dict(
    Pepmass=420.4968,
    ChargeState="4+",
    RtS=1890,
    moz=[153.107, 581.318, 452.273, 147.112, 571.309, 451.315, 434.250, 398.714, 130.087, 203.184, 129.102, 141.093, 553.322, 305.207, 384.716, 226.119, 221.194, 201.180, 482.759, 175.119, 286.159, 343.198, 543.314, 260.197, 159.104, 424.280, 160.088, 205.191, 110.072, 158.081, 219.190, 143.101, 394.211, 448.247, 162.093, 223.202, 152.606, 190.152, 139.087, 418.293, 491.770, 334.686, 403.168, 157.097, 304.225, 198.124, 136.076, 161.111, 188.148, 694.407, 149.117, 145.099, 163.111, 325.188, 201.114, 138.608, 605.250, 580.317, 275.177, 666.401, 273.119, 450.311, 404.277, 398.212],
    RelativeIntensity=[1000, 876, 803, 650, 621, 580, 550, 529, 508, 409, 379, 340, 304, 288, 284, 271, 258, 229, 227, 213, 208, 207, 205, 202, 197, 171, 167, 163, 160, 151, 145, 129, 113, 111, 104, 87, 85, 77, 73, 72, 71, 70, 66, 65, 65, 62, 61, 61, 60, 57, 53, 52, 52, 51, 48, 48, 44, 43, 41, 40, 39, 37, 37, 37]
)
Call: (+304.21)-EHPQVSFVK(+304.21)
Reliability: 99%
Also possible: -
Chemical formula: C63[13C]14H123N19[15N]2O20 | Precursor error: -4.9 ppm | Explained intensity: 24% | Bonds covered: 6 of 8 | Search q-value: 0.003 | Stretches of unproven order: S6-V8
Fragment matches: b2 571.31; y1 451.32; b1 434.25; b4^2 398.71; b6-18^2 482.76; b2^2 286.16; a2 543.31; immonium H 110.07; b5^2 448.25; b3^2 334.69

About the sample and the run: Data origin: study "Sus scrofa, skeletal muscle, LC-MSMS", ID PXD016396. The sample was prepared from Sus scrofa domesticus. The sample: run type: fraction series; strain: Duroc x Landrace x Large White crossbred; material: longissimus dorsi skeletal muscle; multiplexed diets: control (1.31% lysine), lysine deficiency (0.83% lysine), lysine rescue, pooled reference; fraction: 14. The protein sample was treated with trypsin for digestion. These are HCD spectra acquired on Orbitrap Fusion.